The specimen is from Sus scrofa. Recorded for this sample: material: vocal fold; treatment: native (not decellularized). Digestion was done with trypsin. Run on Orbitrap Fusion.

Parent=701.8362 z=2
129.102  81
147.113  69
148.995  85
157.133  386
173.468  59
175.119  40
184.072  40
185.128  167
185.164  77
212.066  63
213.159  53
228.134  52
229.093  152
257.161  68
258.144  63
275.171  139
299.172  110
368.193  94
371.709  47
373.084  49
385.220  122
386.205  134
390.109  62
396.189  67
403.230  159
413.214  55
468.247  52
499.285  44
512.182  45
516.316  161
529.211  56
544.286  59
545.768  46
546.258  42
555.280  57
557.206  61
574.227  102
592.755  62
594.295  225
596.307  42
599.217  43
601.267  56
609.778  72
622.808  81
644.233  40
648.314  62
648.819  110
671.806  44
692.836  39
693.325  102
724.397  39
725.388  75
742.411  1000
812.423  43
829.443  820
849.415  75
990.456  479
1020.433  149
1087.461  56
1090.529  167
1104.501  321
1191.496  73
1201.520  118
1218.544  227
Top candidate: ALNNC(+58.01)SPELQQK
Est. probability: 0.99
PTMs: carboxymethylation on C5; Matched intensity: 74%; Measured neutral mass: 1401.658 Da; Order not shown by the fragments: A1-L2, P7-E8
Ions assigned:
- 147.11: y1
- 275.17: y2
- 403.23: y3
- 516.32: y4
- 742.41: y6
- 371.71: y6++
- 829.44: y7
- 990.46: y8
- 1104.50: y9
- 1218.54: y10
- 609.78: y10++
- 185.13: b2
- 299.17: b3
- 413.21: b4
- 574.23: b5
- 129.10: y1-H2O
- 257.16: y2-H2O
- 258.14: y2-NH3
- 385.22: y3-H2O
- 386.21: y3-NH3
- 499.29: y4-NH3
- 724.40: y6-H2O
- 725.39: y6-NH3
- 812.42: y7-NH3
- 1201.52: y10-NH3
- 601.27: y10-NH3++
- 396.19: b4-NH3
- 557.21: b5-NH3
- 644.23: b6-NH3
- 157.13: a2
- 692.84: prec-H2O++
- 693.33: prec-NH3++
- 228.13: LN internal
- 229.09: NN internal
- 390.11: NNC(+58.01) internal
- 468.25: PELQ internal
- 596.31: PELQQ internal